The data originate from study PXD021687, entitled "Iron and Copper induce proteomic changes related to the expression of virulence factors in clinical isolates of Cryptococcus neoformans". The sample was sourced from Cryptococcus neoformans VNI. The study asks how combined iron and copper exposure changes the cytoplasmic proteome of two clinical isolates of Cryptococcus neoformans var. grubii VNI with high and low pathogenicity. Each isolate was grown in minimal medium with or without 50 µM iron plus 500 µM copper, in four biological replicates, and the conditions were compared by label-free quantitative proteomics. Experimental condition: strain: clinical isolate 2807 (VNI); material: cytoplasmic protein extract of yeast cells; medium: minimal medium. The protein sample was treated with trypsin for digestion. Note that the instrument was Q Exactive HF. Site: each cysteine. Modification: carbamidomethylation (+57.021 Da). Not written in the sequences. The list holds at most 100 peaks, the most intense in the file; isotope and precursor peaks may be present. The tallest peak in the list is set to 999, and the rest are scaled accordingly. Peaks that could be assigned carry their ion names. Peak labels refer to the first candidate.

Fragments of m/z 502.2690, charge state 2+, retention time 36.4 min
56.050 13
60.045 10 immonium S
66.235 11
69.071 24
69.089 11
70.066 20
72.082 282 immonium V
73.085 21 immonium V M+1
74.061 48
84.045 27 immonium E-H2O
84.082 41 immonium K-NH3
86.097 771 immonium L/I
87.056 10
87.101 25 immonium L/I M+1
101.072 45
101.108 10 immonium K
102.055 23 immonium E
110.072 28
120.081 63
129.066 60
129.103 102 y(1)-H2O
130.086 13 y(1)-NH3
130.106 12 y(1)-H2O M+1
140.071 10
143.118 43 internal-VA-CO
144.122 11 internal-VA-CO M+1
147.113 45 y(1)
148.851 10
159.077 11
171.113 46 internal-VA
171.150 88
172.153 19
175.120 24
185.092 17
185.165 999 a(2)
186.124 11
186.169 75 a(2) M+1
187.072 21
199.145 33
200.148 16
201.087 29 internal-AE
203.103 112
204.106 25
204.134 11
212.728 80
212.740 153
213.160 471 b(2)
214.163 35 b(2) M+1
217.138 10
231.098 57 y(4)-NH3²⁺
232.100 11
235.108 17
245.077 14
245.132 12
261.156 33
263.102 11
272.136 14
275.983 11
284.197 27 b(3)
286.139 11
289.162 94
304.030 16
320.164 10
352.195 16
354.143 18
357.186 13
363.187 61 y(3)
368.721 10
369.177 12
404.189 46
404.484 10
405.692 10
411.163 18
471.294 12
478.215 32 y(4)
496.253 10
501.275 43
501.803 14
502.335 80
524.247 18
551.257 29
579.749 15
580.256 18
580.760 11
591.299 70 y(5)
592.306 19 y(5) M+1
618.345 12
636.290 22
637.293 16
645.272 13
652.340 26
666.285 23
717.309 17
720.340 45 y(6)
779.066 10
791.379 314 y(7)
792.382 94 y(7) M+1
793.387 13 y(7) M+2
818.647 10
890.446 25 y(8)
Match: IVAEIDSEK (prob. 99%)
Modifications: none
Elemental formula: C43H74N10O17
Explained intensity: 68%
Bonds covered: 7 of 8
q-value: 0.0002
Source protein: Proteasome subunit alpha type (CNAG_01035, J9VKW0)
Residues: 229-237
Taxon: Cryptococcus neoformans
Observed mass: 1002.523 Da
Stretches of unproven order: S7-E8